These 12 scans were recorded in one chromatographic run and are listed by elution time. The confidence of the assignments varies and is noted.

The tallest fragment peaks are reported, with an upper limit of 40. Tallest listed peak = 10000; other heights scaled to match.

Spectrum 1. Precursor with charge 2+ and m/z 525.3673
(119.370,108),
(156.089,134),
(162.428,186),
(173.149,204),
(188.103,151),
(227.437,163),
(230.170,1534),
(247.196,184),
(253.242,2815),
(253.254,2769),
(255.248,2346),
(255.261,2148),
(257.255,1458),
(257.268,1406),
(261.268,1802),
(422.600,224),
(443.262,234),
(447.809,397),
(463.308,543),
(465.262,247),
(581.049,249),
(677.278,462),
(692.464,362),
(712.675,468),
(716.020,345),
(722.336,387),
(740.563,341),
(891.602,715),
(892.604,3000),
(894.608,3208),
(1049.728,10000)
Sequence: unidentified

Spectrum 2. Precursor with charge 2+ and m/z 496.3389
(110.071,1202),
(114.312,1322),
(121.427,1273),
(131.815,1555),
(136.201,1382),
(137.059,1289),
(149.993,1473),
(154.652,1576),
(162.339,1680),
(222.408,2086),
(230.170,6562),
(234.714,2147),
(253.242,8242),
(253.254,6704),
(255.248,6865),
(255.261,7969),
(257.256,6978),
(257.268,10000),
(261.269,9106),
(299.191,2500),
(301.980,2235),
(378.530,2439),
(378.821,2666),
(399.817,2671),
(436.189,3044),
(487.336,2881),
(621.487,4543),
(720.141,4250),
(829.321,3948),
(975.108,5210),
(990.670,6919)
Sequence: none found

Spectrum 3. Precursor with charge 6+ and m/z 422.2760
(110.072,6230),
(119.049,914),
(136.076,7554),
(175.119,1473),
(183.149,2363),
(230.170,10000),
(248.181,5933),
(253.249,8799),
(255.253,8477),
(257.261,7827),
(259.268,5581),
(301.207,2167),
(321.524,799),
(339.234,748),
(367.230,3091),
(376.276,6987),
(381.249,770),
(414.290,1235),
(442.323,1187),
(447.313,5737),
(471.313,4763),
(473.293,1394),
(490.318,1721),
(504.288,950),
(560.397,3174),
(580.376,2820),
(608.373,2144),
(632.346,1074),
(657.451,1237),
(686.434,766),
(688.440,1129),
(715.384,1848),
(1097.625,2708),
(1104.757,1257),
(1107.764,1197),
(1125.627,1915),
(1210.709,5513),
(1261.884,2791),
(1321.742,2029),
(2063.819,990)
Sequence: not identified

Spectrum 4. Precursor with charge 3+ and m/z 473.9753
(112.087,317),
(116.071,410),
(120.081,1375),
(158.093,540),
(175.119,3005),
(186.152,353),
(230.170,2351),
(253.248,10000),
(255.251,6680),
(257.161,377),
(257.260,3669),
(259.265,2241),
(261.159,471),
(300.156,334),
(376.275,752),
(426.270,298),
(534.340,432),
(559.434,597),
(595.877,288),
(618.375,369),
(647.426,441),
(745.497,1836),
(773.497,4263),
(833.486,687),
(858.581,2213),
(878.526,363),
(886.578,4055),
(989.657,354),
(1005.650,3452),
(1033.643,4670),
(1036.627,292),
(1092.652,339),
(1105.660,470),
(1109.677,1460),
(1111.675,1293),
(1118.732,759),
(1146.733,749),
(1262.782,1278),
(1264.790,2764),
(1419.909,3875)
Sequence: (tmt)-QVLIRGHLVR
Confidence in the match: 55%
Other possibilities: anything else 45%
Assigned peaks:
mz,ion
175.119,y1
1033.643,b7
1146.733,b8
158.093,y1-NH3
257.161,y2-NH3
1005.650,a7
1118.732,a8
1419.909,parent
112.087,imm(R-NH3)
230.170,cleaved tag

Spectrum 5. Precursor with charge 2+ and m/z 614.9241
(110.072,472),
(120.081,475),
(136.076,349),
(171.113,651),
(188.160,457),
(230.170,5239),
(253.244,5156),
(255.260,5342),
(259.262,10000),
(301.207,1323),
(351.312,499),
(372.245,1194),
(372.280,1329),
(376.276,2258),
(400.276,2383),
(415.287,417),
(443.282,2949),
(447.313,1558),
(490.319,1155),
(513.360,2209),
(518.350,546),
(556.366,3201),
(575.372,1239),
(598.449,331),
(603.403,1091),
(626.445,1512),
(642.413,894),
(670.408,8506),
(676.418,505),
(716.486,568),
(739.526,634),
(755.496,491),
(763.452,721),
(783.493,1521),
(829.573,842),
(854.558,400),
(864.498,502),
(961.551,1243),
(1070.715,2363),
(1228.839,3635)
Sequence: (tmt)-ALVLLNK(tmt)
Confidence in the match: 40%
Other possibilities: (tmt)-AVLLLNK(tmt) 30%; anything else 30%
These differ by one swap of neighbours.
Assigned peaks for the first candidate:
mz,ion
376.276,y1
490.319,y2
603.403,y3
716.486,y4
301.207,b1
513.360,b3
626.445,b4
739.526,b5
598.449,a4
1228.839,parent
230.170,cleaved tag
Further peaks fit a co-eluting peptide: (tmt)-AAALNIVPTSTGAAK(tmt)/3 at m/z 615.04, with b2 372.245, b3 443.282, y2 447.313, y3 518.350, b4 556.366, y4 575.372, b5 670.408, y5 676.418, y6 763.452, b6 783.493, y7 864.498, y8 961.551

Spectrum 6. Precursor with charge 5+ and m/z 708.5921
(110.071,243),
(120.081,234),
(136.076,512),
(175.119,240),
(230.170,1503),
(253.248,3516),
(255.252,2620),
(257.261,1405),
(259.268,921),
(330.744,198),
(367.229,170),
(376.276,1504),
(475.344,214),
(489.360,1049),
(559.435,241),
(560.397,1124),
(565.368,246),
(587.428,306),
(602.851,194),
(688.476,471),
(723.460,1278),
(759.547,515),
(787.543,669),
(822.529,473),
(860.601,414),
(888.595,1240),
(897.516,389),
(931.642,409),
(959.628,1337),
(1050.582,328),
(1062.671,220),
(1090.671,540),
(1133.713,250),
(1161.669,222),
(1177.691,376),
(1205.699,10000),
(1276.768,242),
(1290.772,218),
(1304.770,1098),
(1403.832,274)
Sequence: unidentified
Part of the spectrum fits: (tmt)-K(tmt)TVTAMDVVYALK(tmt)/3 at m/z 709.43, with y1 376.276, y2 489.360, y3 560.397, b2 688.476, y4 723.460, b3 787.543, y5 822.529, b4 888.595, b5 959.628, b6 1090.671, b7 1205.699, b8 1304.770, b9 1403.832

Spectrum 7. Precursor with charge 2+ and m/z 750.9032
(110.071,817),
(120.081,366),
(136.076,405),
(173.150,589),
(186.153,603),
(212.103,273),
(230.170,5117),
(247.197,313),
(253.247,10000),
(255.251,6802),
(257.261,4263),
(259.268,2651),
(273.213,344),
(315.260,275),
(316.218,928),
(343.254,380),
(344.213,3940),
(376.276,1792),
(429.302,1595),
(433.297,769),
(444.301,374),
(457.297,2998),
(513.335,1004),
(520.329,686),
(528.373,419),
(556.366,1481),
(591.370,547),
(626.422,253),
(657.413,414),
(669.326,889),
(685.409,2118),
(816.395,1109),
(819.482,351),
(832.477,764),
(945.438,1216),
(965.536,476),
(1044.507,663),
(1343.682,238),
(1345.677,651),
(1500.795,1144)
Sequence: [+229.1629]-NLVEFC[+45.9877]SGK[+229.1629]
Confidence in the match: 90%
Other possibilities: nothing close
From protein: Uncharacterized protein (KIW84_032929, A0A9D4XYV0)
Assigned peaks:
mz,ion
376.276,y1
433.297,y2
520.329,y3
669.326,y4
816.395,y5
945.438,y6
1044.507,y7
344.213,b1
457.297,b2
556.366,b3
685.409,b4
832.477,b5
316.218,a1
429.302,a2
528.373,a3
657.413,a4
1500.795,parent
120.081,imm(F)
230.170,cleaved tag

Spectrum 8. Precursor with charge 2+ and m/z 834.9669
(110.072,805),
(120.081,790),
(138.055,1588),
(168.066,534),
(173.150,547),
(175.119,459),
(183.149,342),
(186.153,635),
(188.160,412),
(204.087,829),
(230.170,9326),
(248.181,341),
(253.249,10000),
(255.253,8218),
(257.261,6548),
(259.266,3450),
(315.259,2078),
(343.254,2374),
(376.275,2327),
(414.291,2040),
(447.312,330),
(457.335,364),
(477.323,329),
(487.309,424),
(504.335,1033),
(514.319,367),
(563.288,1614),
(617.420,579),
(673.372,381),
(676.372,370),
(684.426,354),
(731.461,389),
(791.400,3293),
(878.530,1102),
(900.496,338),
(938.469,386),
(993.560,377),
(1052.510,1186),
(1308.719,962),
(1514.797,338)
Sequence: [+229.1629]-IAC[+45.9877]LDFNLQK[+229.1629]
Confidence in the match: 90%
Other possibilities: nothing close
Assigned peaks:
mz,ion
376.275,y1
504.335,y2
617.420,y3
731.461,y4
878.530,y5
993.560,y6
343.254,b1
414.291,b2
563.288,b3
676.372,b4
791.400,b5
938.469,b6
1052.510,b7
487.309,y2-NH3
315.259,a1
120.081,imm(F)
230.170,cleaved tag

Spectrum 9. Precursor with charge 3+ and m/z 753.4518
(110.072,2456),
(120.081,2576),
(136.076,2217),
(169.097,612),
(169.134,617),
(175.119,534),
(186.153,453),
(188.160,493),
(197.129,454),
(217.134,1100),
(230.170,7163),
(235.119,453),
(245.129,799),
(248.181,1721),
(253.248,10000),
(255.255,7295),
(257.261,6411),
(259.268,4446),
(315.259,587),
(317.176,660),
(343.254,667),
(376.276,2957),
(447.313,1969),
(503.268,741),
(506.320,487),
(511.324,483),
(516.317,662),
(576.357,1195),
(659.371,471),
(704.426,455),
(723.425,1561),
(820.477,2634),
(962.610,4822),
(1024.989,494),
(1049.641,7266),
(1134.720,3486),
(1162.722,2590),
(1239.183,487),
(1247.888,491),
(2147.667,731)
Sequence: (tmt)-K(tmt)FLDSLYLPFEAK(tmt)
Confidence in the match: 99%
Other possibilities: nothing close
PTMs: a TMT 6/10/11-plex tag on the N-terminus, a TMT 6/10/11-plex tag on K1 and a TMT 6/10/11-plex tag on K13
Share of listed intensity explained: 44%
From protein: Heat shock 70 kDa protein 17 (KIW84_053146, A0A9D4WS67)
Stretches of unproven order: K1-D4, Y7-L8
Assigned peaks:
mz,ion
376.276,y1
447.313,y2
576.357,y3
723.425,y4
820.477,y5
962.610,b4
1049.641,b5
1162.722,b6
516.317,b5-H2O^2+
120.081,imm(F)
136.076,imm(Y)
230.170,cleaved tag

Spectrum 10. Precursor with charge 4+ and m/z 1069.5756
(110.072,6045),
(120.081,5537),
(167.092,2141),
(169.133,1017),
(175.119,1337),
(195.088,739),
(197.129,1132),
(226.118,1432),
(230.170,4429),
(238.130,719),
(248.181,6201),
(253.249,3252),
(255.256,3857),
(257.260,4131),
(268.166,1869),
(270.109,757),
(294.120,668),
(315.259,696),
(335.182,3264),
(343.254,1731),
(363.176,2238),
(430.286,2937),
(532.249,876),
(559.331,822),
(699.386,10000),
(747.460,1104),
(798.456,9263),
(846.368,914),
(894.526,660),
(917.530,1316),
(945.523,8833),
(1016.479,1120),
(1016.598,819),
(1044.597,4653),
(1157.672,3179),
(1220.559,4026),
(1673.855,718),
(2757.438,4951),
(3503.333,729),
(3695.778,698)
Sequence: no reliable match

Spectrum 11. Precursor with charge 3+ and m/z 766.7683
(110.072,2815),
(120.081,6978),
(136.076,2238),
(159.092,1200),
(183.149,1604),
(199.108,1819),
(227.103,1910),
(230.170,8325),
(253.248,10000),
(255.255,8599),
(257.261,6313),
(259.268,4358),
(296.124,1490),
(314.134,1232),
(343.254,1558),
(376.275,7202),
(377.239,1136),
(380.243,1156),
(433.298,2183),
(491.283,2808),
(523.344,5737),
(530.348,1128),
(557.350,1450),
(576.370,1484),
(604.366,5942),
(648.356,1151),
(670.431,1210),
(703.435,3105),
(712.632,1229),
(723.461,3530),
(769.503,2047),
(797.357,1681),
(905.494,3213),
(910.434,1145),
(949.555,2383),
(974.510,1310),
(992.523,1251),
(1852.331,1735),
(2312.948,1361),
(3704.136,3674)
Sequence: (tmt)-FNIVSDSFPLPESIFK(tmt)
Confidence in the match: 99%
Other possibilities: nothing close
PTMs: a TMT 6/10/11-plex tag on the N-terminus and a TMT 6/10/11-plex tag on K16
Share of listed intensity explained: 47%
From protein: DCD domain-containing protein (KIW84_056204, A0A9D5AL02)
Stretches of unproven order: S5-D6, F8-L10, P11-E12, S13-I14
Assigned peaks:
mz,ion
376.275,y1
523.344,y2
723.461,y4
949.555,y6
377.239,b1
491.283,b2
604.366,b3
703.435,b4
905.494,b6
992.523,b7
974.510,b7-H2O
576.370,a3
296.124,int(PES-H2O)
314.134,int(PES)
120.081,imm(F)
230.170,cleaved tag

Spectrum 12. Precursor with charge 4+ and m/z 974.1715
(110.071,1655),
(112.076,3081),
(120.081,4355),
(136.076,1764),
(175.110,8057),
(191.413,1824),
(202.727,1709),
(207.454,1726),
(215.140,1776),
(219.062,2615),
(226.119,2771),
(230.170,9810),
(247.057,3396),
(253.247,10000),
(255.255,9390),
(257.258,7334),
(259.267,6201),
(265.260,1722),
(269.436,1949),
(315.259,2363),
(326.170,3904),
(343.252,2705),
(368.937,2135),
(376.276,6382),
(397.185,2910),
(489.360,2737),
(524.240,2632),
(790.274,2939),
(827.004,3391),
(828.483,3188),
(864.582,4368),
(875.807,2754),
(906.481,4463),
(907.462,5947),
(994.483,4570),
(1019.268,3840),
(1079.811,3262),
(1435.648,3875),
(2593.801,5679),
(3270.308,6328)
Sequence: none found

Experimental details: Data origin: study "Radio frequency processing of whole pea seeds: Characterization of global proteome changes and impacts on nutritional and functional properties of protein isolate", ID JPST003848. Sample organism: Lathyrus oleraceus subsp. oleraceus. The sample: material: seed protein isolate. Cleavage enzyme: trypsin. Instrument | Q Exactive.